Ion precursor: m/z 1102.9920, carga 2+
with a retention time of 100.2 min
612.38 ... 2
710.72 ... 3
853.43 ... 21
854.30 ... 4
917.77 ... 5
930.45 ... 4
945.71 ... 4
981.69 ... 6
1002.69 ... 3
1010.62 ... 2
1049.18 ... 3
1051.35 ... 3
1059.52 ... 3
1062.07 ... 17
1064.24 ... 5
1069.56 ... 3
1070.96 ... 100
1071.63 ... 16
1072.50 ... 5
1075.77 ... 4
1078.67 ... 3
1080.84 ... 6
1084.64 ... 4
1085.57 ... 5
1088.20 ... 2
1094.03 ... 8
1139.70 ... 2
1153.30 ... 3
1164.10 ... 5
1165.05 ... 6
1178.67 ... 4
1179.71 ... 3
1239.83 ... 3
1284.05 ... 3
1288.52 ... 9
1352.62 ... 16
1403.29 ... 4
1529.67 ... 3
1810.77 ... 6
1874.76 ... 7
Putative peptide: [TMT6plex]-TPYFDAGASC[Carbamidomethyl]TEQEM[Oxidation]PR
Estimated probability: 90%
Mods: a TMT 6/10/11-plex tag on the N-terminus, carbamidomethylation on C10 and oxidation on M15 | Mass error: -1.0 ppm | Cleavages seen: 6 of 16 | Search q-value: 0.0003 | Source protein: Nectin-2 (NECTIN2, Q92692) | Residues: 437-453 | Protein's organism: Homo sapiens | Measured neutral mass: 2203.969 Da
Marked peaks: y(9) at 1153.30, y(12) at 1352.62, y(16) at 1874.76, b(5) at 853.43, b(7) at 981.69, b(9) at 1139.70, b(12) at 1529.67, parent-H2O^2+ at 1094.03, b(5) isotope at 854.30

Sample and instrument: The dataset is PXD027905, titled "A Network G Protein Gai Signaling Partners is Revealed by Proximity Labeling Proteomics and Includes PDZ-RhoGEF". Sample organism: Homo sapiens. The enzyme used for digestion was trypsin. Data were collected with CID fragmentation on Orbitrap Fusion. MS2 resolution: low (0.5 m/z tolerance).